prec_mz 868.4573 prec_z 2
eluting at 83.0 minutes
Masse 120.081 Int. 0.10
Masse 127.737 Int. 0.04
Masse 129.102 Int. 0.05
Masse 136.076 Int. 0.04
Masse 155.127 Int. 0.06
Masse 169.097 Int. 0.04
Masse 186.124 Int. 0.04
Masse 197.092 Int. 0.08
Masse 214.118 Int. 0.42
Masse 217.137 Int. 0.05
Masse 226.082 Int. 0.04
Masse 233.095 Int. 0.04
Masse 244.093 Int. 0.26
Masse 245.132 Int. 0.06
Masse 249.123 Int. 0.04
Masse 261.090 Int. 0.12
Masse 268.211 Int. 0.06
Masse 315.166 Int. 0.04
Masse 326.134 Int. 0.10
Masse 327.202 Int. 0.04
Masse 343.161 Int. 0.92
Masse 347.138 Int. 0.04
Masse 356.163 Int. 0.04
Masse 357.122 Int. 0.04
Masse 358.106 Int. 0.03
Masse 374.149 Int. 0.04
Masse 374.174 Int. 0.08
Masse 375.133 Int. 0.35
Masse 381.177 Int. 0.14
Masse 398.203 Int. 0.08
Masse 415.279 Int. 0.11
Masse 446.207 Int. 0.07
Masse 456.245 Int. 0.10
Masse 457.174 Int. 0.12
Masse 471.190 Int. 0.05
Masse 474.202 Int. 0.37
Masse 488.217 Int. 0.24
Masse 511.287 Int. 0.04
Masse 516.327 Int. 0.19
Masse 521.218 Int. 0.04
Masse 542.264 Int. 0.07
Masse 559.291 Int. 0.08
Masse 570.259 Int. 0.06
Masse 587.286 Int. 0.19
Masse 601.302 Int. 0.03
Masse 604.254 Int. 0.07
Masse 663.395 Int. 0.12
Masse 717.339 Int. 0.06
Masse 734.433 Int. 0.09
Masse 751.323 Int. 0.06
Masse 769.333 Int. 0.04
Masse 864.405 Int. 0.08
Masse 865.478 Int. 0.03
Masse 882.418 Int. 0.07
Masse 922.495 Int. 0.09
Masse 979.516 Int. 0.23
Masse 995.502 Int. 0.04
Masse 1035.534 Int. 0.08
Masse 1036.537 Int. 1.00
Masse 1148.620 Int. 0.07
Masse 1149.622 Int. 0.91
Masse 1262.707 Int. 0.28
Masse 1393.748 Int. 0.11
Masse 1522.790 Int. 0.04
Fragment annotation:
ion	m/z
y1	155.127
y2	268.211
y3	415.279
y4	516.327
y5	663.395
y6	734.433
y7	865.478
y8	922.495
y9	979.516
y10	1036.537
y11	1149.622
y12	1262.707
y13	1393.748
y14	1522.790
b2	214.118
b3	343.161
b4	474.202
b5	587.286
b2-17	197.092
b3-17	326.134
b4-17	457.174
b5-17	570.259
a2	186.124
a3	315.166
a4	446.207
a5	559.291
int(MI-28)	217.137
int(NE-18)	226.082
int(EM-28)	233.095
int(NE)	244.093
int(MI)	245.132
int(FT)	249.123
int(EM)	261.090
int(EMI-18)	356.163
int(NEM-18)	357.122
int(EMI)	374.174
int(NEM)	375.133
int(NEMI)	488.217
imm F	120.081
Rank 1: VNEMIIGGGMAFTFLK(+8), 0.99
Elemental formula: C73[13C]6H126N16[15N]2O21S2
Error: +4.2 ppm
Share of listed intensity explained: 84%
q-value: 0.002
Observed mass: 1734.900 Da
Residues the ladder does not order: V1-N2

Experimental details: Enzymatic digestion was performed using trypsin. Run on Q Exactive HF, fragmented with HCD.